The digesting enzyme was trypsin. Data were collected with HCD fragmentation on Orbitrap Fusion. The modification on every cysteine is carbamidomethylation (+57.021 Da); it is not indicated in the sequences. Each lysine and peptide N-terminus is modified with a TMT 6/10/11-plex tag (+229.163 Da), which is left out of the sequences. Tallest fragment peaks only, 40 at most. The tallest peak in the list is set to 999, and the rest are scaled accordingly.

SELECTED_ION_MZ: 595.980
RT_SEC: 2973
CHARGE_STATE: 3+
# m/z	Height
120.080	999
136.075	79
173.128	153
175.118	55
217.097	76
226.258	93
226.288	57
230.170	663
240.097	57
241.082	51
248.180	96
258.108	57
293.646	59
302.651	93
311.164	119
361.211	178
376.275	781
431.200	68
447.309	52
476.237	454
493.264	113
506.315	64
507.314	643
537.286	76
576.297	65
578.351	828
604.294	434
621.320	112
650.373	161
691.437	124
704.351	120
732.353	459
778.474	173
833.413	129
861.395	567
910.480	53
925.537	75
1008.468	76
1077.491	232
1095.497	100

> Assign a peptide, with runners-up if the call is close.
MDQQEFSIAMK (confidence 99%)

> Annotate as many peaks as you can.
- 376.275: y1 +K
- 507.314: y2 +M
- 578.351: y3 +A
- 691.437: y4 +I
- 778.474: y5 +S
- 925.537: y6 +F
- 361.211: b1 +M
- 476.237: b2 +D
- 604.294: b3 +Q
- 732.353: b4 +Q
- 861.395: b5 +E
- 1008.468: b6 +F
- 1095.497: b7 +S
- 704.351: y10-H2O(2+)
- 1077.491: b7-H2O
- 576.297: a3
- 240.097: QE-H2O internal
- 258.108: QE internal
- 120.080: imm. F
- 230.170: cleaved tag

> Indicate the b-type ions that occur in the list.
b1, b2, b3, b4, b5, b6 and b7.

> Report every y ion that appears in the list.
y1, y2, y3, y4, y5 and y6.